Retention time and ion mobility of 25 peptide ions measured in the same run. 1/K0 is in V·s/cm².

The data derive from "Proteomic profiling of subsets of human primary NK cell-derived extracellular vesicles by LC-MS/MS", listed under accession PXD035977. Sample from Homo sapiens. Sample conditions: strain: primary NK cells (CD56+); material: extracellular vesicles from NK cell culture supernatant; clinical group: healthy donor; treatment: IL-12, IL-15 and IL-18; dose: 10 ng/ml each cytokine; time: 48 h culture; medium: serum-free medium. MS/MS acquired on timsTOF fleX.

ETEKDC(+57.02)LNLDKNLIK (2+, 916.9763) RT 19.4 min; 1/K0 = 1.213
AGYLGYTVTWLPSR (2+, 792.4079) RT 41.2 min; 1/K0 = 1.101
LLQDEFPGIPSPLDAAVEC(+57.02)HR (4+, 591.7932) RT 44.1 min; 1/K0 = 0.908
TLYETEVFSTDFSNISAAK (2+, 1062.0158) RT 41.4 min; 1/K0 = 1.233
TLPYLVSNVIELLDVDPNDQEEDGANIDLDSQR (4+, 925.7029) RT 63.7 min; 1/K0 = 1.119
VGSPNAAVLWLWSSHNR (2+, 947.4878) RT 37.2 min; 1/K0 = 1.197
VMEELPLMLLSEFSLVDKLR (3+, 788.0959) RT 64.0 min; 1/K0 = 1.048
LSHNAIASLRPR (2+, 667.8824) RT 10.9 min; 1/K0 = 1.026
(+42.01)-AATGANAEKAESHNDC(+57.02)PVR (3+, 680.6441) RT 9.8 min; 1/K0 = 0.951
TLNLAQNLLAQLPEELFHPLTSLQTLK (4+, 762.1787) RT 64.2 min; 1/K0 = 1.009
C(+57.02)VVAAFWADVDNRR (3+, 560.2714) RT 31.7 min; 1/K0 = 0.892
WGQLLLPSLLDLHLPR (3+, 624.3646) RT 56.9 min; 1/K0 = 0.928
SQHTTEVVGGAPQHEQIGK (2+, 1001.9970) RT 9.4 min; 1/K0 = 1.177
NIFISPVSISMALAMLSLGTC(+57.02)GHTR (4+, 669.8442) RT 63.2 min; 1/K0 = 0.957
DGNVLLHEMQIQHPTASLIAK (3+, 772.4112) RT 32.7 min; 1/K0 = 0.993
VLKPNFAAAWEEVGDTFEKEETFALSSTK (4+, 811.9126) RT 55.0 min; 1/K0 = 1.062
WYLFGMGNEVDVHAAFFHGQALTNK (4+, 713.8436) RT 46.2 min; 1/K0 = 0.969
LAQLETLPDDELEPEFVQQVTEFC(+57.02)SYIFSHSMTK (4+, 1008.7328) RT 62.9 min; 1/K0 = 1.163
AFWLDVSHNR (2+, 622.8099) RT 23.9 min; 1/K0 = 0.962
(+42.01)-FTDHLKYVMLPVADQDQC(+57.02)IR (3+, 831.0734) RT 38.5 min; 1/K0 = 1.084
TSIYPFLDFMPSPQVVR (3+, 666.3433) RT 56.2 min; 1/K0 = 0.944
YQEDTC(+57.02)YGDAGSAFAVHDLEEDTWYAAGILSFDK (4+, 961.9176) RT 57.8 min; 1/K0 = 1.156
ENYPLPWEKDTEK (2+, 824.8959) RT 23.2 min; 1/K0 = 1.082
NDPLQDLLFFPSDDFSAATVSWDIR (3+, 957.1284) RT 64.1 min; 1/K0 = 1.143
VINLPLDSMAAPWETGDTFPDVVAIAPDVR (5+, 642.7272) RT 60.6 min; 1/K0 = 0.993